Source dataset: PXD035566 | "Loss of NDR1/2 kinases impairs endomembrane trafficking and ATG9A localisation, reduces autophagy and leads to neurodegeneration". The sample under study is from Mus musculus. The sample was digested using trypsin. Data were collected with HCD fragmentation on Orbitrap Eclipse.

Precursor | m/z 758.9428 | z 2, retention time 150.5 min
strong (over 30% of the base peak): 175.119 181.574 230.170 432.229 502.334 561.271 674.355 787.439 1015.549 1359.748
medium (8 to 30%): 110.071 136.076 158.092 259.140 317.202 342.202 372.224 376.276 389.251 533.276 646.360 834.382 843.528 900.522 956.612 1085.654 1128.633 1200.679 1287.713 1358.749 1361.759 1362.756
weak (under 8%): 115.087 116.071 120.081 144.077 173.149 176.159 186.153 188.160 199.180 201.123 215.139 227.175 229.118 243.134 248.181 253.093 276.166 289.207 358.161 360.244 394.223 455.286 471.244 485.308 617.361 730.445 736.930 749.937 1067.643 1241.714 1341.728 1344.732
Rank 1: [TMT6plex]-SDEILIDILTR
P(correct): 99%
Modified residues: a TMT 6/10/11-plex tag on the N-terminus; Elemental formula: C64[13C]4H118N15[15N]O22; Theoretical neutral mass: 1515.8711 Da; Error: -0.0 ppm; Share of listed intensity explained: 73%; Bond coverage: 10 of 10; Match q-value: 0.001; Protein match: Hexokinase-1 (Hk1, P17710); Taxon: Mus musculus; Neutral mass: 1515.871 Da
Fragment ions:
y1-NH3	158.092
y1	175.119
internal-IL-CO	199.180
internal-ID-CO	201.123
internal-LT	215.139
internal-IL	227.175
internal-ID	229.118
cleaved tag	230.170
internal-EI	243.134
y2-NH3	259.140
y2	276.166
a1	289.207
b1	317.202
internal-LID	342.202
internal-DEI	358.161
y3-NH3	372.224
y3	389.251
b2	432.229
internal-ILID	455.286
internal-DEIL	471.244
y4-NH3	485.308
y4	502.334
a3	533.276
b3	561.271
y5	617.361
a4	646.360
b4	674.355
y6	730.445
prec-H2O++	749.937
b5	787.439
y7	843.528
b6	900.522
y8	956.612
b7	1015.549
y9-H2O	1067.643
y9	1085.654
b8	1128.633
y10	1200.679
b9	1241.714